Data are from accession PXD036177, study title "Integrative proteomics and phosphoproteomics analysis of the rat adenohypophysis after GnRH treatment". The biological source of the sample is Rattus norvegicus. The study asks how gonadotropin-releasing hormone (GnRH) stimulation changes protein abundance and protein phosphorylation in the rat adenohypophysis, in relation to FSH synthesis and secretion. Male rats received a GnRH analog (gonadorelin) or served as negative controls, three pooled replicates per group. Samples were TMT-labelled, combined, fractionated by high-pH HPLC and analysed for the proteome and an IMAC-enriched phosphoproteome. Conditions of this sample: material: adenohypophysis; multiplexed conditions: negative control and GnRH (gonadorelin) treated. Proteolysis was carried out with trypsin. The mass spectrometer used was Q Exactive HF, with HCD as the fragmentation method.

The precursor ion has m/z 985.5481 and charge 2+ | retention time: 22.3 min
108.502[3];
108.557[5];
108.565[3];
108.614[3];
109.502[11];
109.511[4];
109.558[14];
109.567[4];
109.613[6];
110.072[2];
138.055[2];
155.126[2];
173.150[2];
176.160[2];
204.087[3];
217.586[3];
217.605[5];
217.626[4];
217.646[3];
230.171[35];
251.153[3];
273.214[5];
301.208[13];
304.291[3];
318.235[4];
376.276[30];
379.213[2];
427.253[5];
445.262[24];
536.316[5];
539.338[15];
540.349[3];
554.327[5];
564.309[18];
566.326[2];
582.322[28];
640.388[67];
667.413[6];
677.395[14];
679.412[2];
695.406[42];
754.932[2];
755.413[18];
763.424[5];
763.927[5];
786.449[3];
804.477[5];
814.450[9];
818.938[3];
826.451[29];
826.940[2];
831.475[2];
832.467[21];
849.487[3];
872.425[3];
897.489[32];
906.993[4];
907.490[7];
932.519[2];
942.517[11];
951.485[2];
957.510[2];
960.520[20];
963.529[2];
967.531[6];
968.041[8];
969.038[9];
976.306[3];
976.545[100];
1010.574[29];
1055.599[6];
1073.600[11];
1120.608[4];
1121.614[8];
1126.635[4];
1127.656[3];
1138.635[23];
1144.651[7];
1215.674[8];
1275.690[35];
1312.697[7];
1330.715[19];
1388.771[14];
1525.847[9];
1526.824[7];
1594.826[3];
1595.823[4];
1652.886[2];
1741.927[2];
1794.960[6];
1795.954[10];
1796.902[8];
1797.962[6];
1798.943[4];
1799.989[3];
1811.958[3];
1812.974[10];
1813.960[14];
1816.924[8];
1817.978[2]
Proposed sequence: unidentified
Neutral mass: 1969.082 Da